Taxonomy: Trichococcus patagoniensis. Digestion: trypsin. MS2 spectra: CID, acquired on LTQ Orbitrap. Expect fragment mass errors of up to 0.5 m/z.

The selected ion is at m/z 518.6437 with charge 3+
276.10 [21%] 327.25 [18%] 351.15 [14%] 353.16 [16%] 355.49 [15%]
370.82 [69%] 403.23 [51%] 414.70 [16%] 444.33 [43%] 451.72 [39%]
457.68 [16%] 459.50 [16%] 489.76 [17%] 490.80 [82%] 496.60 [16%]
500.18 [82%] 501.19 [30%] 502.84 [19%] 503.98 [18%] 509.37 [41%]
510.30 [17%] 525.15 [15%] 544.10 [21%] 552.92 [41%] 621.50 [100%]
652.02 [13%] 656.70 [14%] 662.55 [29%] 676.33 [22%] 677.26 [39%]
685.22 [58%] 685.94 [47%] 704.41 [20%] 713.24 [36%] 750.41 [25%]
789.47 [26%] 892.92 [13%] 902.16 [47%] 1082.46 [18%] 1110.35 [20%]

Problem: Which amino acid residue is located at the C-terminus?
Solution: Lysine (K).

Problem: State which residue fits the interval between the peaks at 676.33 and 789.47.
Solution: The spacing comes out at 113.14. That corresponds to leucine or isoleucine (L/I), residue mass 113.08.

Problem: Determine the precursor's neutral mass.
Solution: That works out to 1552.909 Da: (m/z − 1.00728) × 3.

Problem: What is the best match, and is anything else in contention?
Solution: ALQHLLLLHAPAEK
Est. probability: 0.99

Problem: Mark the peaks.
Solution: 276.10 is y2 | 444.33 is y4 | 496.60 is y9++ | 552.92 is y10++ | 621.50 is y11++ | 414.70 is y11+++ | 685.22 is y12++ | 676.33 is b6 | 789.47 is b7 | 451.72 is b8++ | 370.82 is b10+++ | 403.23 is b11+++ | 704.41 is b13++

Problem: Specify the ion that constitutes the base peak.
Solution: You are looking at y11++ at m/z 621.50, which corresponds to the last 11 residues (HLLLLHAPAEK), charge 2+.